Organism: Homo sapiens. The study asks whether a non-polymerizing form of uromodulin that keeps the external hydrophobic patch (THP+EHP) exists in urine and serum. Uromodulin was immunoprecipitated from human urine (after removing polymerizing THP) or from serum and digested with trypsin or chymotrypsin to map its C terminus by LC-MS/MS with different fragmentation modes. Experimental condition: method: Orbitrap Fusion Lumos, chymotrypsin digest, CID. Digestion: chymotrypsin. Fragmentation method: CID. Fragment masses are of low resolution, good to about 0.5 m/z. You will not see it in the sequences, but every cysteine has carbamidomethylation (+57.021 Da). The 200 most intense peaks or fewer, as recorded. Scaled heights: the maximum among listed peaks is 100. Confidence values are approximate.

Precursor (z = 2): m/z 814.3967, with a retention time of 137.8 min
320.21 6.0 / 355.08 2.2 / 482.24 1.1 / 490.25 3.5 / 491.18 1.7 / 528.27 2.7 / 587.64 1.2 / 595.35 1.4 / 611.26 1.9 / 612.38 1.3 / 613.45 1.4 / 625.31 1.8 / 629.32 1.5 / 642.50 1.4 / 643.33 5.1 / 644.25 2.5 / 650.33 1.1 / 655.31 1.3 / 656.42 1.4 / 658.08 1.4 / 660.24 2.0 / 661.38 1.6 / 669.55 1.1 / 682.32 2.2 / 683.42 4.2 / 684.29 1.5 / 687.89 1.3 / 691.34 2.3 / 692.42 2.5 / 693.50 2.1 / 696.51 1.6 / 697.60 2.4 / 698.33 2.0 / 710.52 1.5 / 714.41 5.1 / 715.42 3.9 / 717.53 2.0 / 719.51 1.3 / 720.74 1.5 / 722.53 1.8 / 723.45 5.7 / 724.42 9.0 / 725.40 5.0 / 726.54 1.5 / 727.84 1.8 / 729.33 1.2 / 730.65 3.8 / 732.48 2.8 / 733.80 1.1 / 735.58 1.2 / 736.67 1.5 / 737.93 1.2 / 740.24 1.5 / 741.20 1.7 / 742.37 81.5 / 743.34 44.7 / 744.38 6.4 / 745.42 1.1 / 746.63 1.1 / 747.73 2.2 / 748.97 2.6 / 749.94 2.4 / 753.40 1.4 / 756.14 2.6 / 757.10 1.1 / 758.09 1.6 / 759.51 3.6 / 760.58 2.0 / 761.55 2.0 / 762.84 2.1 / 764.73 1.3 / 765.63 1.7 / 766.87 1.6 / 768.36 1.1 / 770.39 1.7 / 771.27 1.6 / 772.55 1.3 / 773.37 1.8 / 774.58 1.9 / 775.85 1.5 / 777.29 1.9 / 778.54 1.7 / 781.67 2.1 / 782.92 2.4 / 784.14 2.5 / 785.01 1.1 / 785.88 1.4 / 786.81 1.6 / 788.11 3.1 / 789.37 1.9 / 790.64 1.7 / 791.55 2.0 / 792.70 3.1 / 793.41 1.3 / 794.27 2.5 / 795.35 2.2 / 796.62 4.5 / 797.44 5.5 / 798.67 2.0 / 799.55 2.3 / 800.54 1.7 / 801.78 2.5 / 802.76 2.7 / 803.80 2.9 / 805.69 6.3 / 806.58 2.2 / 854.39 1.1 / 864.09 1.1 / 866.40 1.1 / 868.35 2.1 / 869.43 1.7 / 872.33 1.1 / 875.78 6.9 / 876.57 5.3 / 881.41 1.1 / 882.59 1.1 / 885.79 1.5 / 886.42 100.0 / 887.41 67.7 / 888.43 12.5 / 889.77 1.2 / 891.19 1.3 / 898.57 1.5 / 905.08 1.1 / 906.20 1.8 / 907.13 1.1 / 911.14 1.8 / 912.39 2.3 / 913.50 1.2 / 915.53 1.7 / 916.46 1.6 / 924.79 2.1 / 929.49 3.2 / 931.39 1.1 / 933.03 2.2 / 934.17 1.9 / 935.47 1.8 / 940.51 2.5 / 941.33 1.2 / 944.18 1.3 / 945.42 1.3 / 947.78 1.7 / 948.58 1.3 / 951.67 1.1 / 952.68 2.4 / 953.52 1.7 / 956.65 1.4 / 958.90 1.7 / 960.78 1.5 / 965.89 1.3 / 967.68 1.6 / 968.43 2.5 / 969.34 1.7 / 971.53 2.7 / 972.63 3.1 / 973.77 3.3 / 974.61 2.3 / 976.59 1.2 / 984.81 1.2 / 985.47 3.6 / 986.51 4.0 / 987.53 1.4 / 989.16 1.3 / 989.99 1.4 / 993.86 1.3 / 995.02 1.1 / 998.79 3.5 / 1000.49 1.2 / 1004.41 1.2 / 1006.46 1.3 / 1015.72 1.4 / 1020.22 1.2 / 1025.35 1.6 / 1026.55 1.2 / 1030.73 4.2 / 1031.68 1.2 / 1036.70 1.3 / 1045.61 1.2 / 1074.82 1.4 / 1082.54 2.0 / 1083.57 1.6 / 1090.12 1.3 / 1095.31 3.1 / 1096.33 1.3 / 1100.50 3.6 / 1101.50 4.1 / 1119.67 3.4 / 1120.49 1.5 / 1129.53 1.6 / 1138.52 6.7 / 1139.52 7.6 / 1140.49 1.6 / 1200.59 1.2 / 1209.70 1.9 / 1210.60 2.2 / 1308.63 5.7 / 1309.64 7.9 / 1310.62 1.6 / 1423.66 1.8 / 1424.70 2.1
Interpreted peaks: 886.42 -> y(8) | 742.37 -> b(7) | 887.41 -> y(8) M+1 | 743.34 -> b(7) M+1 | 724.42 -> b(7)-H2O | 1138.52 -> b(11) | 320.21 -> y(2) | 1308.63 -> b(13) | 714.41 -> a(7) | 643.33 -> b(6) | 725.40 -> b(7)-H2O M+1 | 1100.50 -> y(10) | 985.47 -> y(9) | 490.25 -> y(4) | 528.27 -> b(5) | 940.51 -> a(9) | 968.43 -> b(9) | 644.25 -> b(6) M+1 | 868.35 -> y(8)-H2O | 1082.54 -> y(10)-H2O | 969.34 -> b(9) M+1 | 1083.57 -> y(10)-H2O M+1
Peptide: IEEGVDVPEGLAVDW (0.99)
Elemental formula: C73H110N16O26 | Precursor error: +0.7 ppm | Share of listed intensity explained: 50% | From protein: Pro-epidermal growth factor (EGF, P01133) | Organism: Homo sapiens